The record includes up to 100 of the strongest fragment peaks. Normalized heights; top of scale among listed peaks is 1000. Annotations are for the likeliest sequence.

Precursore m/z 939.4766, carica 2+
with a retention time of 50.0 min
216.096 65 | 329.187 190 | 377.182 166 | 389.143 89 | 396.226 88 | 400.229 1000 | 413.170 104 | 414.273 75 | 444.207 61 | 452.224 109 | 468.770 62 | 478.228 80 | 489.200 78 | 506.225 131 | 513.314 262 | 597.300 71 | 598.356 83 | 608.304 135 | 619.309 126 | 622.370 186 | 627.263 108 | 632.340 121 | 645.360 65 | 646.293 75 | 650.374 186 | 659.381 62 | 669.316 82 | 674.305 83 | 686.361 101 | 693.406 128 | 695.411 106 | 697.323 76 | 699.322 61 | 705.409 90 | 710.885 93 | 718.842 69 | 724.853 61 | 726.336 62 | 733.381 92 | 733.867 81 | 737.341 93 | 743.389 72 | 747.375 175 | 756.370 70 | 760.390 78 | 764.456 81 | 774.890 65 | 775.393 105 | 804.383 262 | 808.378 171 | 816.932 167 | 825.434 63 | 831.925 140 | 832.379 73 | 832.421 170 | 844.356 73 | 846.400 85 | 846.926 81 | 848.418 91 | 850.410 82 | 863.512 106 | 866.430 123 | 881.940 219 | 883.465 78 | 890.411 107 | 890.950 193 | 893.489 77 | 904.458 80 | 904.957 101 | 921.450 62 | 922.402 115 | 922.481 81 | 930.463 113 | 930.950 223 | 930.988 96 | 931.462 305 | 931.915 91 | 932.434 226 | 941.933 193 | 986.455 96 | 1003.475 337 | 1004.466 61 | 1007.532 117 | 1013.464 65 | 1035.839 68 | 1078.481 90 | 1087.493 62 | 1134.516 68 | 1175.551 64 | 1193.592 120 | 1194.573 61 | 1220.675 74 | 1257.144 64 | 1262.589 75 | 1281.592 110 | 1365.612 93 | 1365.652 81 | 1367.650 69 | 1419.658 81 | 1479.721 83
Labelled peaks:
y3 400.229
y4 513.314
y5 650.374
y8 1007.532
y10 1193.592
y10++ 597.300
y12++ 718.842
y13++ 775.393
y14++ 831.925
b2 216.096
b3 329.187
b9 986.455
b12 1365.612
y11-NH3++ 646.293
y12-NH3 1419.658
b12-H2O++ 674.305
p-H2O++ 930.463
p-NH3++ 930.950
y14++ 13C 832.421
Putative IDs:
* SQIIQDGEDELHIPQR (confidence 0.99)
PTMs: none; Elemental formula: C79H128N24O29; Theoretical neutral mass: 1876.9279 Da; Mass error: +5.7 ppm; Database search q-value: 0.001

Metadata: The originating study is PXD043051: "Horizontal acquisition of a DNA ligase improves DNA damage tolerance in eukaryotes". This sample is of Adineta vaga origin. The sample: material: whole animal soluble protein extract. Protein digestion was performed with trypsin. Acquired on timsTOF Pro.